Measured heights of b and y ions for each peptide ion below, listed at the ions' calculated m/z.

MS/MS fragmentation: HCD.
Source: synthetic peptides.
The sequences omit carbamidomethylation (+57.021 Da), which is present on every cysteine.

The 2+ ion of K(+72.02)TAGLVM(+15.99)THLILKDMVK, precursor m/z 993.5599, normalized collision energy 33
1556.890 ... 17 y13
1443.806 ... 94 y12
1140.608 ... 1 b10
920.507 ... 5 b16^2+
778.949 ... 3 y13^2+
722.407 ... 11 y12^2+
627.350 ... 1 b11^2+
543.314 ... 11 b5
430.230 ... 100 b4
373.208 ... 1 b3
302.171 ... 1 b2
147.113 ... 5 y1

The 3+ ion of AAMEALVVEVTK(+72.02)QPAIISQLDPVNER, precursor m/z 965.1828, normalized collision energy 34
1779.960 ... 1 y15
1579.844 ... 4 y14
1451.785 ... 39 y13
1354.733 ... 4 y12
1283.695 ... 10 y11
1170.611 ... 32 y10
1114.581 ... 2 b11
1057.527 ... 36 y9
1013.534 ... 2 b10
970.495 ... 10 y8
914.465 ... 7 b9
842.437 ... 12 y7
785.423 ... 8 b8
729.353 ... 19 y6
726.396 ... 2 y13^2+
686.354 ... 21 b7
614.326 ... 100 y5
587.286 ... 18 b6
517.273 ... 1 y4
474.202 ... 13 b5
418.204 ... 4 y3
403.165 ... 8 b4
307.666 ... 1 y5^2+
304.162 ... 3 y2
274.122 ... 2 b3
175.119 ... 11 y1
143.081 ... 1 b2

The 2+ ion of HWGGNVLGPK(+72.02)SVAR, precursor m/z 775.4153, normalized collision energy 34
1412.765 ... 31 y13
1226.685 ... 100 y12
1169.664 ... 12 y11
1112.642 ... 5 y10
998.599 ... 5 y9
899.531 ... 29 y8
786.447 ... 74 y7
764.384 ... 8 b7
729.425 ... 10 y6
706.886 ... 4 y13^2+
651.300 ... 6 b6
552.231 ... 5 b5
450.269 ... 4 y8^2+
432.257 ... 5 y4
324.146 ... 60 b2
246.156 ... 4 y2
175.119 ... 36 y1

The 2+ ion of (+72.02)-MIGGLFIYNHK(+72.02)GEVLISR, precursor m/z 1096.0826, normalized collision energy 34
1387.733 ... 15 y11
1110.627 ... 13 y9
973.568 ... 14 y8
544.280 ... 20 b5
431.196 ... 50 b4
374.174 ... 16 b3
262.151 ... 10 y2
175.119 ... 100 y1

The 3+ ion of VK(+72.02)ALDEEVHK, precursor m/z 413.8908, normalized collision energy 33
940.473 ... 12 y8
869.436 ... 23 y7
756.352 ... 51 y6
641.325 ... 23 y5
599.340 ... 8 b5
570.798 ... 3 y9^2+
512.283 ... 22 y4
484.313 ... 11 b4
435.222 ... 5 y7^2+
383.240 ... 31 y3
378.680 ... 4 y6^2+
371.229 ... 100 b3
321.166 ... 1 y5^2+
300.192 ... 79 b2
284.172 ... 82 y2
192.124 ... 3 y3^2+
147.113 ... 22 y1
142.589 ... 1 y2^2+

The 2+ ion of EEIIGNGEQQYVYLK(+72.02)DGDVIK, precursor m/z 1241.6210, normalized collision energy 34
1826.917 ... 12 y15
1384.736 ... 28 y11
1221.672 ... 25 y10
1122.604 ... 80 y9
959.541 ... 22 y8
846.457 ... 35 y7
646.341 ... 36 y6
531.314 ... 35 y5
372.177 ... 31 b3
359.265 ... 11 y3
260.197 ... 9 y2
259.092 ... 100 b2
147.113 ... 13 y1

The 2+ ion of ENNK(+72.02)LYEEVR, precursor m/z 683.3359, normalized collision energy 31
1122.579 ... 17 y8
1092.484 ... 1 b8
1008.536 ... 16 y7
808.420 ... 70 y6
695.336 ... 100 y5
671.336 ... 2 b5
561.793 ... 1 y8^2+
558.252 ... 12 b4
532.273 ... 34 y4
504.772 ... 2 y7^2+
403.230 ... 17 y3
348.172 ... 1 y5^2+
274.187 ... 26 y2
244.093 ... 12 b2
175.119 ... 26 y1

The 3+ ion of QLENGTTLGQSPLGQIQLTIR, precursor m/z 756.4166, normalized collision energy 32
1396.707 ... 2 b14
1339.685 ... 1 b13
1226.601 ... 5 b12
1138.694 ... 33 y10
1129.548 ... 2 b11
1041.641 ... 4 y9
928.557 ... 57 y8
914.458 ... 3 b9
871.536 ... 7 y7
744.352 ... 3 b7
743.477 ... 18 y6
643.305 ... 4 b6
630.393 ... 25 y5
613.367 ... 10 y11^2+
569.851 ... 22 y10^2+
542.257 ... 1 b5
502.335 ... 9 y4
389.251 ... 10 y3
288.203 ... 6 y2
242.150 ... 8 b2
175.119 ... 100 y1

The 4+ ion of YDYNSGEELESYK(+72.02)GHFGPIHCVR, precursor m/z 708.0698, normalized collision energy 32
1287.501 ... 2 b11
1179.584 ... 6 y10
1094.018 ... 6 y18^2+
1071.427 ... 5 b9
996.418 ... 1 b16^2+
958.342 ... 21 b8
838.435 ... 33 y7
829.300 ... 22 b7
799.354 ... 2 b20^3+
729.681 ... 2 y18^3+
700.257 ... 7 b6
684.361 ... 1 y5
643.236 ... 6 b5
590.296 ... 37 y10^2+
556.204 ... 14 b4
442.161 ... 18 b3
434.218 ... 1 y3
419.721 ... 8 y7^2+
393.866 ... 4 y10^3+
342.684 ... 3 y5^2+
279.098 ... 100 b2
274.187 ... 9 y2
175.119 ... 49 y1

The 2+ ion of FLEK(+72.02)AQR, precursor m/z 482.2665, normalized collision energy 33
816.457 ... 24 y6
703.373 ... 100 y5
574.331 ... 29 y4
408.732 ... 3 y6^2+
390.202 ... 2 b3
374.215 ... 21 y3
352.190 ... 1 y5^2+
303.178 ... 7 y2
287.669 ... 1 y4^2+
261.160 ... 12 b2
175.119 ... 19 y1

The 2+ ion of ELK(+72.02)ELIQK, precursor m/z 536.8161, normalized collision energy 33
943.582 ... 2 y7
830.498 ... 74 y6
798.461 ... 1 b6
685.377 ... 4 b5
630.382 ... 100 y5
572.293 ... 6 b4
501.340 ... 51 y4
472.295 ... 7 y7^2+
443.250 ... 53 b3
415.753 ... 22 y6^2+
388.255 ... 47 y3
275.171 ... 54 y2
243.134 ... 20 b2
147.113 ... 42 y1

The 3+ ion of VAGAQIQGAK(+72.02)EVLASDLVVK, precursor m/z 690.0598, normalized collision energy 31
1495.812 ... 1 b15
1408.779 ... 1 b14
1400.800 ... 2 y13
1343.778 ... 1 y12
1272.741 ... 3 y11
1224.658 ... 6 b12
1125.590 ... 24 b11
1072.625 ... 22 y10
996.547 ... 18 b10
961.533 ... 1 b19^2+
943.582 ... 34 y9
862.465 ... 2 b17^2+
844.514 ... 100 y8
805.923 ... 1 b16^2+
796.431 ... 27 b9
764.933 ... 1 y14^2+
748.409 ... 1 b15^2+
731.430 ... 97 y7
725.394 ... 11 b8
704.893 ... 2 b14^2+
669.375 ... 16 b13^2+
668.373 ... 28 b7
660.393 ... 59 y6
636.874 ... 1 y11^2+
612.833 ... 5 b12^2+
573.361 ... 12 y5
563.299 ... 12 b11^2+
540.314 ... 30 b6
536.816 ... 1 y10^2+
498.777 ... 19 b10^2+
458.334 ... 20 y4
427.230 ... 31 b5
422.761 ... 3 y8^2+
366.219 ... 7 y7^2+
345.250 ... 12 y3
299.171 ... 20 b4
246.181 ... 28 y2
228.134 ... 17 b3
173.128 ... 36 y3^2+
171.113 ... 16 b2
147.113 ... 29 y1

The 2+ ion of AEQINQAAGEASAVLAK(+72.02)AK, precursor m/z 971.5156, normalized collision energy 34
1613.886 ... 6 y16
1500.802 ... 35 y15
1258.700 ... 63 y13
1187.663 ... 73 y12
1116.626 ... 68 y11
1059.604 ... 12 y10
1012.469 ... 4 b10
930.562 ... 37 y9
871.476 ... 2 y17^2+
859.525 ... 24 y8
826.405 ... 3 b8
772.493 ... 14 y7
755.368 ... 10 b7
701.456 ... 20 y6
684.331 ... 13 b6
602.387 ... 46 y5
556.273 ... 10 b5
489.303 ... 43 y4
442.230 ... 15 b4
418.266 ... 47 y3
329.146 ... 100 b3
218.150 ... 17 y2
201.087 ... 29 b2
147.113 ... 15 y1